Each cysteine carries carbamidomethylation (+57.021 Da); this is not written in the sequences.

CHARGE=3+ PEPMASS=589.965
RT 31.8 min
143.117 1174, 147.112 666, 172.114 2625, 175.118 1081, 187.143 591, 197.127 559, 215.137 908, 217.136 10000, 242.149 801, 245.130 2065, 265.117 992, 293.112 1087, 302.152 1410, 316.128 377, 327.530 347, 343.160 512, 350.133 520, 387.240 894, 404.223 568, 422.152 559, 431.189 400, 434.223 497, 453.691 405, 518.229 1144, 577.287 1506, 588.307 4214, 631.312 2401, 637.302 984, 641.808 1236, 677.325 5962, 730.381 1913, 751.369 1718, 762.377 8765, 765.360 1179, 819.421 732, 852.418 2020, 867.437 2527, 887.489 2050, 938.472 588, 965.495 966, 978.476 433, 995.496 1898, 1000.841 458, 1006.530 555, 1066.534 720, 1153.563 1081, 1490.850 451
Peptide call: MIGIAESAGAHVINNDR
Assignment confidence: confident, 99%
PTMs: none | Intensity explained: 62% | Bond coverage: 13 of 16 | Neutral mass: 1766.873 Da | Order not fixed by the main ion series: M1-I2, N14-D16
Peaks accounted for:
217.136	a2
762.377	y15^2
677.325	y13^2
867.437	y7
631.312	y5
245.130	b2
730.381	y6
995.496	y9
577.287	y11^2
302.152	b3
641.808	y12^2
518.229	y4
175.118	y1
1153.563	y11
242.149	internal-GIA
1066.534	y10
938.472	y8
434.223	y7^2
978.476	y9-17

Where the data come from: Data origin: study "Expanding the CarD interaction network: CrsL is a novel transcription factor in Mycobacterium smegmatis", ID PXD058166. Sample origin: Mycolicibacterium smegmatis. Experimental condition: material: cells; genotype: CarD-FLAG; treatment: anhydrotetracycline induction; dose: 1 ng/mL anhydrotetracycline; time: stationary phase (24 h); medium: Middlebrook 7H9 with 0.2% glycerol and 0.05% Tween 80; extract: anti-FLAG immunoprecipitation eluate. Proteolysis was carried out with trypsin. The peptide ions were fragmented by HCD; the mass spectrometer was Orbitrap Fusion Lumos.